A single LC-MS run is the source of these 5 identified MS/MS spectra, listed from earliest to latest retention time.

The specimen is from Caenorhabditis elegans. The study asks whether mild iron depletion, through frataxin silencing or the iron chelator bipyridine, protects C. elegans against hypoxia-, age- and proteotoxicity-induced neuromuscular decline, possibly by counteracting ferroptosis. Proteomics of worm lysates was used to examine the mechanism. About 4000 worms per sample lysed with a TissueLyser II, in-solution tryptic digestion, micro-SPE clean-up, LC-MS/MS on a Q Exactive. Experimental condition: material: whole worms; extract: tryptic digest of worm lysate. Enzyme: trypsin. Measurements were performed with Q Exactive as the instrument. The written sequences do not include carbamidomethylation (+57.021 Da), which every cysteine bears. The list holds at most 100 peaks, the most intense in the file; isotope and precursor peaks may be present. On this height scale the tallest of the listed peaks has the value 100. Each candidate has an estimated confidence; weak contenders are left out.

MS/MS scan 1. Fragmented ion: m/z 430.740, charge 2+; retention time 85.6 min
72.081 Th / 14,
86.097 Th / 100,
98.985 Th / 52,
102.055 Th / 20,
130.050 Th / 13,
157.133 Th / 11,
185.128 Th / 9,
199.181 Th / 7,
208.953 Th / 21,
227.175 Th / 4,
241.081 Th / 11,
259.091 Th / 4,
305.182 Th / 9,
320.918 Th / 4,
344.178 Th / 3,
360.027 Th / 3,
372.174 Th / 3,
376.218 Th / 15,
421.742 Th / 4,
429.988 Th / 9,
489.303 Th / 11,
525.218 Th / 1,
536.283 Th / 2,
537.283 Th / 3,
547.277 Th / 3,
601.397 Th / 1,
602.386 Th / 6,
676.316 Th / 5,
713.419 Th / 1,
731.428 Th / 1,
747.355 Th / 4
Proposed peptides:
1) (ac)-SELLAGTK (99%)
Formula: C37H65N9O14; Protein: protein-disulfide reductase (CELE_R05H5.3, Q21763)
Peak annotations: 86.097 Imm-L/I | 102.055 a1 | 130.050 b1 | 157.133 internal LA-CO | 185.128 internal LA | 199.181 internal LL-CO | 227.175 internal LL | 241.081 b2-H2O | 259.091 b2 | 305.182 y3 | 344.178 a3 | 372.174 b3 | 376.218 y4 | 489.303 y5 | 602.386 y6 | 713.419 y7-H2O | 731.428 y7

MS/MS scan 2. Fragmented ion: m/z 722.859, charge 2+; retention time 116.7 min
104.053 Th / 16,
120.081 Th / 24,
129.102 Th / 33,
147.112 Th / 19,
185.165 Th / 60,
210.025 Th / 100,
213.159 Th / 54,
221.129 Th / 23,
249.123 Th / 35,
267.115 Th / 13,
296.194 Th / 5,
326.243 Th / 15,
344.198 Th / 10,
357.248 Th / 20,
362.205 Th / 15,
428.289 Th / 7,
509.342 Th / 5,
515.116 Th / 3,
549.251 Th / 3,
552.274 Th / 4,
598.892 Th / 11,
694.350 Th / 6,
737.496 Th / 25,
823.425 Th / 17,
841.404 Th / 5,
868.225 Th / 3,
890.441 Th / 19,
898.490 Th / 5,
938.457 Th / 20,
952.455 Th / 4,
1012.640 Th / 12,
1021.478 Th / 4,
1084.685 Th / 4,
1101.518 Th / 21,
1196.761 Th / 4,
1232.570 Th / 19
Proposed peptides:
1) VIMYDTGLFTER (90%)
Formula: C65H101N15O20S; Protein: MOSC domain-containing protein (CELE_F56A11.5, U4PC34)
Peak annotations: 104.053 Imm-M | 120.081 Imm-F | 185.165 a2 | 213.159 b2 | 344.198 b3 | 362.205 internal LFT | 552.274 y4 | 823.425 y7 | 938.457 y8 | 1101.518 y9 | 1232.570 y10

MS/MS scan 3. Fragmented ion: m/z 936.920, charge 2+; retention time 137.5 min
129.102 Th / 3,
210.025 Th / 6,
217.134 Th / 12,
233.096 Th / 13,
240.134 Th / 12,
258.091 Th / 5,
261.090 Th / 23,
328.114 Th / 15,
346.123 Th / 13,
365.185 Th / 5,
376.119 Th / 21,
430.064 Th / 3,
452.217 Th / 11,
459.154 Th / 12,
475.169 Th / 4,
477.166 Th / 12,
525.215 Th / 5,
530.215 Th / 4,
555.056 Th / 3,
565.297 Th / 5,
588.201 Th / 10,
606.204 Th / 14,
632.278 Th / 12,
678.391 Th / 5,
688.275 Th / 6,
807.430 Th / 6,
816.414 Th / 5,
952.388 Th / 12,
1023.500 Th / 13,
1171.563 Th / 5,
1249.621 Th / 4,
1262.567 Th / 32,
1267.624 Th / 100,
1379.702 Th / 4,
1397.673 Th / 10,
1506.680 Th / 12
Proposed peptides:
1) MEDTEPFSEELLSSMK (99%)
Formula: C79H125N17O31S2; Protein: Guanine nucleotide-binding protein G(o) subunit alpha (goa-1, P51875)
Peak annotations: 129.102 y1-H2O | 233.096 a2 | 261.090 b2 | 328.114 internal EDT-H2O | 346.123 internal EDT | 365.185 y3 | 376.119 b3 | 452.217 y4 | 459.154 b4-H2O | 475.169 internal EDTE | 477.166 b4 | 565.297 y5 | 588.201 b5-H2O | 606.204 b5 | 678.391 y6 | 807.430 y7 | 1023.500 y9 | 1249.621 y11-H2O | 1267.624 y11

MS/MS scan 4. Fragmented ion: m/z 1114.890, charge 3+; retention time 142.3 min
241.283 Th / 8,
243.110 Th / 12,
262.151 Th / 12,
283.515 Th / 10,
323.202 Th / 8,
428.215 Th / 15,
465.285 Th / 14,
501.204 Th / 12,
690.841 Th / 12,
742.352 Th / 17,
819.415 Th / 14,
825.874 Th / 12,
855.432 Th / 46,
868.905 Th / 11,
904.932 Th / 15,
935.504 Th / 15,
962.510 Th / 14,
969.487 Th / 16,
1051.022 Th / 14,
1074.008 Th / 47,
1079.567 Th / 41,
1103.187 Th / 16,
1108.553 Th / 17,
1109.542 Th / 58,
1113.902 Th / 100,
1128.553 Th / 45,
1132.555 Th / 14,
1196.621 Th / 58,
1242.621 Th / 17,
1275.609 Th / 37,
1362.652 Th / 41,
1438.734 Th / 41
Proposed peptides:
1) RDNDVAAIIVEPIQAEGGDHYGSPAFFQGLR (90%)
Formula: C148H224N42O47; Protein: Probable 4-aminobutyrate aminotransferase, mitochondrial (gta-1, Q21217)
Peak annotations: 428.215 b8++ | 501.204 b4 | 742.352 b7 | 855.432 b8 | 904.932 y17++ | 935.504 y8 | 1051.022 b20++ | 1074.008 y20++ | 1079.567 y10 | 1132.555 b21++ | 1196.621 b11 | 1242.621 y11 | 1362.652 y12-NH3

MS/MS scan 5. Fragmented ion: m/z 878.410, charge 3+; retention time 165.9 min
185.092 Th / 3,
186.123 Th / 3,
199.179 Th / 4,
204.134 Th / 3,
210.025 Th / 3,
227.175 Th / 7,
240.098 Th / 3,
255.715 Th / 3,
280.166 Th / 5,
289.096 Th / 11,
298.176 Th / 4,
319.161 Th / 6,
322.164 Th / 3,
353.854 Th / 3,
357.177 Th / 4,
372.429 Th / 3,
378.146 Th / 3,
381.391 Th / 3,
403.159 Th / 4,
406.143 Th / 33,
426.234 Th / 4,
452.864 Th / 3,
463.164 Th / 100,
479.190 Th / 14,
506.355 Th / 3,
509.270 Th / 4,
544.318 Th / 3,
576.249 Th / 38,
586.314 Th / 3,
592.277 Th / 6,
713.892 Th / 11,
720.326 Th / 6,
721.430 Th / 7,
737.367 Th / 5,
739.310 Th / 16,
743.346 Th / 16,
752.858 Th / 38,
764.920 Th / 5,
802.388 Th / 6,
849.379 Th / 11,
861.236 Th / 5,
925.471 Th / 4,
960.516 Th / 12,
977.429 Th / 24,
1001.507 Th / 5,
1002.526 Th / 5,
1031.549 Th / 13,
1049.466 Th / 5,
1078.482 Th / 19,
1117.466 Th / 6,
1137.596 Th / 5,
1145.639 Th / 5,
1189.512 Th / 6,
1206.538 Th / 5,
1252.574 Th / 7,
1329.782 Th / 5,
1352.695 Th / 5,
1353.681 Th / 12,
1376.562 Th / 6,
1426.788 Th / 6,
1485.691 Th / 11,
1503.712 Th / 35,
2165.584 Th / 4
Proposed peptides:
1) CYVGLYSTSVPSLQTGAEQLCDGK (90%)
Formula: C112H177N29O40S2
Peak annotations: 186.123 y2-H2O | 204.134 y2 | 240.098 y4++ | 280.166 internal PSL-H2O | 298.176 internal PSL | 319.161 y3 | 426.234 internal PSLQ | 479.190 y4 | 592.277 y5 | 720.326 y6 | 743.346 y14-H2O++ | 849.379 y7 | 977.429 y9 | 1078.482 y10 | 1189.512 y11-NH3 | 1206.538 y11 | 1485.691 y14-H2O | 1503.712 y14